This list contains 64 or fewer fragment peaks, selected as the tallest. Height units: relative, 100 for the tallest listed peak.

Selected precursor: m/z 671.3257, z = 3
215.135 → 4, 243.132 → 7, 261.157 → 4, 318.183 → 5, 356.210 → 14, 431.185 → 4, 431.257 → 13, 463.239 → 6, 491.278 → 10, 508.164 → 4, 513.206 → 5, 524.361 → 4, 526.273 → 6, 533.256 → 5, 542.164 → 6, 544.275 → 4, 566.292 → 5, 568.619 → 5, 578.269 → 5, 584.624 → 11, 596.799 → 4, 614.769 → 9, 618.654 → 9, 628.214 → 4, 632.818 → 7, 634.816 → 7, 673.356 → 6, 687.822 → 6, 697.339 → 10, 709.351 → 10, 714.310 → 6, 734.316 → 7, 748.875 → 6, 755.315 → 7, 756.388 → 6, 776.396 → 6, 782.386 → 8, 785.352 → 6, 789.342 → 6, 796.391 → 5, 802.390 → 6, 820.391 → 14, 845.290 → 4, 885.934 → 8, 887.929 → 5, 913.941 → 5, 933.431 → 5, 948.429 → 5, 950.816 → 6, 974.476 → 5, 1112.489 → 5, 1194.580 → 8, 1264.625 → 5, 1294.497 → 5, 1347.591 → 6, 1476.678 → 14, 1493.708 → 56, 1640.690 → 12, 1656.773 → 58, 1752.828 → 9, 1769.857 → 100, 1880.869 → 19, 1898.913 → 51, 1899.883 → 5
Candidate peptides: {"IELYTEAFAHQYDLGNK": "confident"}
Modified residues: none | Molecular formula: C92H134N22O29 | Calculated monoisotopic mass: 2010.9687 Da | Bonds covered: 11 of 16 | Source protein: Pyridoxine 5'-phosphate synthase (pdxJ, A5FJ95) | Taxon: Flavobacterium johnsoniae
Interpreted peaks:
215.135 → a2
243.132 → b2
261.157 → y2
318.183 → y3
431.257 → y4
596.799 → y10++
687.822 → y12-H2O++
709.351 → y6
802.390 → b7-H2O
820.391 → y7-NH3
933.431 → b16++
974.476 → y8
1476.678 → y13-NH3
1493.708 → y13
1656.773 → y14
1752.828 → y15-NH3
1769.857 → y15
1880.869 → y16-H2O
1898.913 → y16

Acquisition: Sample from Flavobacterium johnsoniae. Enzyme used for proteolysis: trypsin. The peptides were measured on timsTOF Pro.